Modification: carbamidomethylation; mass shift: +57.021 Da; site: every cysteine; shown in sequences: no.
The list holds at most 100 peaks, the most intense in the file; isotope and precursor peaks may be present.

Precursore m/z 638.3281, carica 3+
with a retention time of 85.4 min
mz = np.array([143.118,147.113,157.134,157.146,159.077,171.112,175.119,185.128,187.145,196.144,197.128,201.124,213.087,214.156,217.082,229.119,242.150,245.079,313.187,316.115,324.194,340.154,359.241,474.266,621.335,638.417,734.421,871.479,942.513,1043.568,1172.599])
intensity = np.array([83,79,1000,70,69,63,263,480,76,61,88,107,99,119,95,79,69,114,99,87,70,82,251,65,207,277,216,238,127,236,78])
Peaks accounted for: 157.134 a_2 | 175.119 y_1 | 185.128 b_2 | 201.124 int(LD-28) | 214.156 int(LQ-28) | 217.082 int(DE-28) | 229.119 int(LD) | 242.150 int(LQ) | 245.079 int(DE) | 313.187 b_3 | 316.115 int(DEA) | 359.241 y_3 | 474.266 y_4 | 621.335 y_5 | 734.421 y_6 | 871.479 y_7 | 942.513 y_8 | 1043.568 y_9 | 1172.599 y_10
Interpretation: ALQLDEAETAHLFDLAR
Chance of being right: 0.99
Chemical formula: C84H133N23O28; Explained intensity: 78%; Bonds covered: 11 of 16; Measured neutral mass: 1911.962 Da; Order not fixed by the main ion series: A1-L2, L4-A7, L15-A16

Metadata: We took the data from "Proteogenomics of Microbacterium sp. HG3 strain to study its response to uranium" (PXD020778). The sample material stems from Microbacterium sp. Sample details: strain: HG3. The peptides result from digestion with trypsin. Instrument | Q Exactive HF.